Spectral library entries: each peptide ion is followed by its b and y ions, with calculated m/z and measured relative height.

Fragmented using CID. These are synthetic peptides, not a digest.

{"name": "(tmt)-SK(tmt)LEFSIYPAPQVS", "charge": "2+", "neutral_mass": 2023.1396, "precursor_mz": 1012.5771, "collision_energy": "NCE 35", "masses": [333.177, 430.230, 501.267, 598.320, 632.389, 674.460, 713.921, 761.383, 762.447, 787.544, 797.966, 846.492, 854.480, 874.467, 910.522, 916.587, 960.056, 961.499, 1063.655, 1108.567, 1150.687, 1237.610, 1263.771, 1350.694, 1426.835, 1523.887, 1594.925], "heights": [1, 25, 4, 24, 14, 3, 43, 32, 21, 6, 60, 24, 10, 11, 64, 24, 83, 41, 8, 2, 10, 1, 38, 1, 100, 3, 45], "ion": ["y3", "y4", "y5", "y6", "b7 2+", "b2", "b8 2+", "y7", "b9 2+", "b3", "b10 2+", "b11 2+", "y13 2+", "y8", "b12 2+", "b4", "b13 2+", "y9", "b5", "y10", "b6", "y11", "b7", "y12", "b8", "b9", "b10"]}

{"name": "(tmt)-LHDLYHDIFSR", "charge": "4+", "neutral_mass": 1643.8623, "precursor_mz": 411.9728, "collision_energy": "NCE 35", "masses": [175.119, 240.660, 262.151, 298.174, 313.156, 319.169, 336.854, 343.254, 354.716, 375.196, 387.698, 389.193, 409.219, 434.879, 436.247, 469.230, 480.313, 490.924, 504.777, 522.303, 525.772, 562.290, 583.285, 595.340, 618.832, 637.330, 708.424, 774.389, 871.488], "heights": [12, 19, 11, 16, 1, 1, 14, 11, 12, 100, 4, 2, 1, 7, 4, 10, 4, 5, 8, 13, 12, 64, 29, 3, 6, 8, 2, 2, 3], "ion": ["y1", "b2 2+", "y2", "b3 2+", "y7 3+", "y5 2+", "b6 3+", "b1", "b4 2+", "b7 3+", "y6 2+", "y9 3+", "y3", "y10 3+", "b5 2+", "y7 2+", "b2", "b10 3+", "b6 2+", "y4", "y8 2+", "b7 2+", "y9 2+", "b3", "b8 2+", "y5", "b4", "y6", "b5"]}

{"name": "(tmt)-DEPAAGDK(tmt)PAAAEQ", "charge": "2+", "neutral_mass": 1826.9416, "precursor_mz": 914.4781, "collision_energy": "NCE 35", "masses": [345.197, 474.240, 571.292, 586.283, 621.840, 642.330, 670.367, 677.862, 705.885, 713.367, 741.404, 770.388, 776.922, 841.443, 885.415, 943.541, 1058.568, 1115.589, 1186.627, 1242.673, 1257.664, 1354.716, 1483.759], "heights": [16, 26, 2, 6, 16, 8, 3, 2, 20, 9, 37, 5, 31, 77, 100, 70, 2, 9, 6, 11, 2, 30, 7], "ion": ["b1", "b2", "b3", "y6", "b8 2+", "b4", "b9 2+", "y12 2+", "b10 2+", "b5", "b11 2+", "b6", "b12 2+", "b13 2+", "b7", "y7", "y8", "y9", "y10", "b8", "y11", "y12", "y13"]}

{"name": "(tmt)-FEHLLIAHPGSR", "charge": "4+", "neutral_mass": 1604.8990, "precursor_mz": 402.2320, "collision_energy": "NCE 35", "masses": [175.119, 208.616, 262.151, 277.146, 284.168, 312.664, 319.172, 321.863, 322.174, 367.549, 369.206, 377.239, 378.716, 410.563, 416.225, 425.748, 429.919, 435.258, 448.926, 477.936, 482.290, 491.800, 506.281, 527.318, 550.820, 553.284, 595.848, 624.321, 643.340, 644.374, 869.508, 982.592, 1053.629], "heights": [6, 78, 4, 6, 24, 6, 27, 4, 55, 8, 22, 2, 31, 35, 47, 41, 100, 25, 2, 10, 31, 35, 16, 29, 2, 6, 33, 10, 22, 8, 2, 2, 8], "ion": ["y1", "y4 2+", "y2", "y5 2+", "y8 3+", "y6 2+", "y3", "y9 3+", "b3 2+", "y10 3+", "y7 2+", "b1", "b4 2+", "y11 3+", "y4", "y8 2+", "b9 3+", "b5 2+", "b10 3+", "b11 3+", "y9 2+", "b6 2+", "b2", "b7 2+", "y10 2+", "y5", "b8 2+", "y6", "b3", "b9 2+", "b5", "b6", "b7"]}

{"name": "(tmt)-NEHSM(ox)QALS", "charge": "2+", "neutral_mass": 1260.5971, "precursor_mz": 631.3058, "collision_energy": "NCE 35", "masses": [418.230, 422.695, 473.256, 486.724, 522.242, 565.265, 578.785, 610.315, 652.297, 697.347, 844.382, 1043.478], "heights": [2, 2, 4, 17, 100, 31, 86, 10, 1, 3, 5, 1], "ion": ["y4", "b5 2+", "b2", "b6 2+", "b7 2+", "y5", "b8 2+", "b3", "y6", "b4", "b5", "b7"]}

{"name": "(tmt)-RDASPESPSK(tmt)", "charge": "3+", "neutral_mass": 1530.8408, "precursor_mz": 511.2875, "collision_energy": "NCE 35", "masses": [188.642, 193.639, 251.153, 280.684, 286.671, 324.200, 330.187, 376.276, 378.714, 386.271, 388.721, 437.248, 443.235, 463.308, 480.764, 486.751, 501.298, 535.277, 560.361, 572.335, 573.796, 578.793, 647.393, 659.367, 776.435, 873.488, 885.463, 960.520, 972.495, 1031.557], "heights": [1, 3, 20, 35, 7, 9, 20, 32, 10, 5, 4, 12, 100, 50, 27, 87, 58, 7, 88, 3, 4, 10, 55, 13, 8, 8, 13, 2, 6, 4], "ion": ["y1 2+", "b1 2+", "b2 2+", "y3 2+", "b3 2+", "y4 2+", "b4 2+", "y1", "b5 2+", "b1", "y5 2+", "y6 2+", "b6 2+", "y2", "y7 2+", "b7 2+", "b2", "b8 2+", "y3", "b3", "y9 2+", "b9 2+", "y4", "b4", "y5", "y6", "b6", "y7", "b7", "y8"]}

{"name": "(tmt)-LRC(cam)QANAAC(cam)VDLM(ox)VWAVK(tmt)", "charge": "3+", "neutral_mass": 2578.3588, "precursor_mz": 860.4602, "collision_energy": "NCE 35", "masses": [343.254, 376.276, 429.745, 475.344, 486.766, 489.786, 522.285, 546.381, 557.803, 603.841, 637.818, 653.376, 659.386, 687.353, 732.461, 733.391, 744.866, 768.909, 787.445, 801.408, 804.428, 831.529, 874.926, 896.968, 924.460, 960.997, 972.525, 978.564, 1017.500, 1043.562, 1053.018, 1091.648, 1102.552, 1114.599, 1119.063, 1206.675, 1274.630, 1305.744, 1373.698, 1488.725], "heights": [8, 27, 3, 20, 3, 3, 3, 27, 5, 2, 17, 3, 6, 9, 53, 20, 100, 3, 9, 36, 5, 26, 41, 5, 44, 5, 5, 11, 20, 6, 26, 12, 23, 6, 8, 5, 2, 2, 3, 3], "ion": ["b1", "y1", "b5 2+", "y2", "b6 2+", "y6 2+", "b7 2+", "y3", "b8 2+", "y8 2+", "b9 2+", "y9 2+", "b3", "b10 2+", "y4", "y10 2+", "b11 2+", "y11 2+", "b4", "b12 2+", "y12 2+", "y5", "b13 2+", "y14 2+", "b14 2+", "y15 2+", "b6", "y6", "b15 2+", "b7", "b16 2+", "y7", "b17 2+", "b8", "y17 2+", "y8", "b9", "y9", "b10", "b11"]}

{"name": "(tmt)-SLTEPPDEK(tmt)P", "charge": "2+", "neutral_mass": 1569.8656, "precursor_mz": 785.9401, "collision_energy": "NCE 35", "masses": [317.202, 430.286, 456.255, 473.328, 531.334, 602.371, 627.843, 660.377, 717.398, 728.408, 757.429, 814.451, 911.504, 969.509, 1040.546, 1098.552, 1141.594, 1254.678], "heights": [6, 10, 4, 19, 15, 39, 1, 100, 5, 90, 8, 9, 94, 41, 5, 12, 9, 4], "ion": ["b1", "b2", "y6 2+", "y2", "b3", "y3", "y9 2+", "b4", "y4", "b9 2+", "b5", "y5", "y6", "b7", "y7", "b8", "y8", "y9"]}

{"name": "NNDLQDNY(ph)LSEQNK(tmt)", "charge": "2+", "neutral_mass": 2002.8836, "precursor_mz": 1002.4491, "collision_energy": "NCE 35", "masses": [344.120, 376.276, 457.204, 490.319, 585.263, 618.377, 652.808, 700.290, 710.321, 747.420, 774.351, 814.333, 830.893, 834.452, 888.406, 945.428, 947.536, 1057.362, 1170.446, 1190.566, 1257.478, 1304.609, 1386.521, 1419.635, 1514.579, 1547.694, 1628.622, 1660.778, 1775.805], "heights": [10, 59, 10, 43, 11, 50, 1, 20, 7, 32, 15, 20, 40, 100, 21, 44, 86, 24, 17, 27, 7, 35, 12, 56, 10, 9, 21, 7, 2], "ion": ["b3", "y1", "b4", "y2", "b5", "y3", "y8 2+", "b6", "y9 2+", "y4", "y10 2+", "b7", "y11 2+", "y5", "y12 2+", "y13 2+", "y6", "b8", "b9", "y7", "b10", "y8", "b11", "y9", "b12", "y10", "b13", "y11", "y12"]}

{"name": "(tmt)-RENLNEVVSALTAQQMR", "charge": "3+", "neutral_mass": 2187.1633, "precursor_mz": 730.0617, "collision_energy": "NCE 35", "masses": [258.161, 306.159, 315.182, 371.724, 386.271, 424.226, 428.746, 434.218, 493.267, 503.261, 515.314, 542.801, 552.795, 562.277, 592.335, 602.329, 629.357, 633.314, 635.851, 666.851, 671.370, 723.872, 734.361, 742.441, 778.436, 780.414, 813.954, 837.436, 847.445, 856.484, 877.984, 901.957, 918.483, 942.013, 985.526, 1005.515, 1007.533, 1084.595, 1104.583, 1183.663, 1203.651, 1341.732], "heights": [2, 3, 3, 2, 2, 3, 10, 9, 81, 2, 3, 79, 2, 24, 84, 5, 14, 43, 43, 10, 100, 14, 12, 5, 40, 7, 14, 2, 48, 10, 7, 7, 22, 16, 10, 60, 24, 12, 24, 9, 7, 7], "ion": ["b2 2+", "y2", "b3 2+", "b4 2+", "b1", "y7 2+", "b5 2+", "y3", "b6 2+", "y9 2+", "b2", "b7 2+", "y10 2+", "y4", "b8 2+", "y11 2+", "b3", "y5", "b9 2+", "y12 2+", "b10 2+", "y13 2+", "y6", "b4", "b12 2+", "y14 2+", "b13 2+", "y15 2+", "y7", "b5", "b14 2+", "y16 2+", "y8", "b15 2+", "b6", "y9", "b16 2+", "b7", "y10", "b8", "y11", "b10"]}

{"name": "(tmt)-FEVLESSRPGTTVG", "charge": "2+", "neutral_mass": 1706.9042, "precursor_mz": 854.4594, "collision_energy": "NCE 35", "masses": [344.193, 377.203, 506.281, 531.277, 589.324, 601.822, 605.350, 637.851, 666.361, 687.378, 716.885, 718.434, 767.409, 774.410, 816.943, 847.476, 861.442, 934.508, 990.485, 1021.540, 1103.569, 1177.641, 1202.638, 1331.680, 1432.763, 1533.811], "heights": [1, 32, 100, 22, 29, 1, 69, 5, 11, 13, 12, 72, 59, 22, 66, 20, 42, 19, 51, 12, 81, 45, 71, 44, 2, 7], "ion": ["y7 2+", "y4", "b2", "y6", "b8 2+", "y12 2+", "b3", "b9 2+", "b10 2+", "y7", "b11 2+", "b4", "b12 2+", "y8", "b13 2+", "b5", "y9", "b6", "y10", "b7", "y11", "b8", "y12", "y13", "b11", "b12"]}

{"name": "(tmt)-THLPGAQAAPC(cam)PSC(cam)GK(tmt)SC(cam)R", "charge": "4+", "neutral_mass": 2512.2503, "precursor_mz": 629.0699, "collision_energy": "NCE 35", "masses": [368.221, 390.223, 403.740, 468.277, 479.891, 503.288, 538.806, 569.936, 581.361, 590.792, 593.615, 612.622, 644.973, 670.807, 682.668, 719.334, 735.435, 754.852, 790.371, 806.472, 854.400, 889.919, 918.429, 966.956, 1076.605], "heights": [4, 1, 5, 28, 14, 38, 33, 1, 24, 10, 1, 1, 46, 3, 6, 100, 1, 26, 25, 4, 7, 1, 4, 4, 2], "ion": ["b5 2+", "y4 2+", "b6 2+", "b2", "y10 3+", "b8 2+", "b9 2+", "y13 3+", "b3", "y8 2+", "y14 3+", "y15 3+", "y16 3+", "y9 2+", "y17 3+", "y10 2+", "b5", "y11 2+", "y12 2+", "b6", "y13 2+", "y14 2+", "y15 2+", "y16 2+", "b9"]}